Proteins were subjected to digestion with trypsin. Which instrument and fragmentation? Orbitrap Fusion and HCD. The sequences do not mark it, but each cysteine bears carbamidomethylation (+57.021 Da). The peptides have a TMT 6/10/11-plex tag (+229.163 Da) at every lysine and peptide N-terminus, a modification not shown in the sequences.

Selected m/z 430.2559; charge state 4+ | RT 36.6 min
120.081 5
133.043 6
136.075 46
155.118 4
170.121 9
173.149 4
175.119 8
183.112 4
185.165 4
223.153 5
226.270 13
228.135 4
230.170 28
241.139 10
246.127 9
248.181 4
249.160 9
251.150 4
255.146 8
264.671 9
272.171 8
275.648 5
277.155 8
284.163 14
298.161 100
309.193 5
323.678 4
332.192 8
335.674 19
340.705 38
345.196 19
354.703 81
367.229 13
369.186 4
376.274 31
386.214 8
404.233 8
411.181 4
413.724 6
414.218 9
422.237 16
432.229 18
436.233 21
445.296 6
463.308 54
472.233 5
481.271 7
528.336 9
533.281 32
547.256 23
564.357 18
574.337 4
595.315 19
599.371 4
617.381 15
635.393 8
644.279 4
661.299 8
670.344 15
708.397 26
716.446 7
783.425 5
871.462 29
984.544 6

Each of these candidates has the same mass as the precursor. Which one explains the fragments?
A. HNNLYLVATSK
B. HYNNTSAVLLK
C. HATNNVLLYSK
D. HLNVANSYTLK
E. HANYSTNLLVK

Final answer: A, HNNLYLVATSK.

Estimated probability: 99%
Peak assignments: 376.274 is y1; 463.308 is y2; 564.357 is y3; 635.393 is y4; 367.229 is b1; 481.271 is b2; 241.139 is b2^2; 595.315 is b3; 298.161 is b3^2; 708.397 is b4; 354.703 is b4^2; 871.462 is b5; 436.233 is b5^2; 984.544 is b6; 445.296 is y2-H2O; 223.153 is y2-H2O^2; 617.381 is y4-H2O; 309.193 is y4-H2O^2; 716.446 is y5-H2O; 228.135 is internal NL; 249.160 is internal LY-CO; 277.155 is internal LY; 136.075 is immonium Y; 230.170 is whole tag